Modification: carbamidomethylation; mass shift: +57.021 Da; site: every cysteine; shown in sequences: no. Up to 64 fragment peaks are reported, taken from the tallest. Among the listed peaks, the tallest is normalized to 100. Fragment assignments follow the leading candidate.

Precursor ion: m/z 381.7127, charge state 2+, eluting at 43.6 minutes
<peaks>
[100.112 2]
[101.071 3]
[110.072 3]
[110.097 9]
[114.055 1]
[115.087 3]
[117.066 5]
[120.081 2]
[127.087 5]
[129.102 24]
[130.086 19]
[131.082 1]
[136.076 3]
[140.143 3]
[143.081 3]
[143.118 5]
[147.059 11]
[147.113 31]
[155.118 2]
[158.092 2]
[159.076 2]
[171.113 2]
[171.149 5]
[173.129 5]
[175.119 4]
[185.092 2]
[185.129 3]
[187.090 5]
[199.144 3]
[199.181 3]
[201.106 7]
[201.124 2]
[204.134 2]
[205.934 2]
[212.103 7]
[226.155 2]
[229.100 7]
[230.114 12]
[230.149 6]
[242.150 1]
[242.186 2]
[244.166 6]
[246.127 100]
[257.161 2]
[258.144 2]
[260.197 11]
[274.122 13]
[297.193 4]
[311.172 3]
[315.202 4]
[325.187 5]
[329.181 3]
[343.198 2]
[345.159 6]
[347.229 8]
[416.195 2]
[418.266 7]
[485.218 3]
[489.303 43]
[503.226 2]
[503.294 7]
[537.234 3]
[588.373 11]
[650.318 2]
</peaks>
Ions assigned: y(1)-H2O = 129.102, y(1)-NH3 = 130.086, y(1) = 147.113, b(2) = 185.129, y(4)-NH3²⁺ = 201.124, y(2)-H2O = 242.186, y(2) = 260.197, b(3) = 345.159, y(3) = 347.229, b(4) = 416.195, y(4) = 418.266, b(5)-H2O = 485.218, b(5) = 503.226
ID: LACASIK (95%)
Modifications: only the fixed ones
Molecular formula: C32H59N9O10S
Calculated monoisotopic mass: 761.4106 Da
Precursor error: +0.4 ppm
Bond coverage: 5 of 6

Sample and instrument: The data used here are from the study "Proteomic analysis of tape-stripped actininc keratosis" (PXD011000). The material is from Homo sapiens. Sample details: material: skin stratum corneum (tape strip); clinical group: actinic keratosis lesion. Protein cleavage by trypsin. Instrument and fragmentation method: Q Exactive, HCD.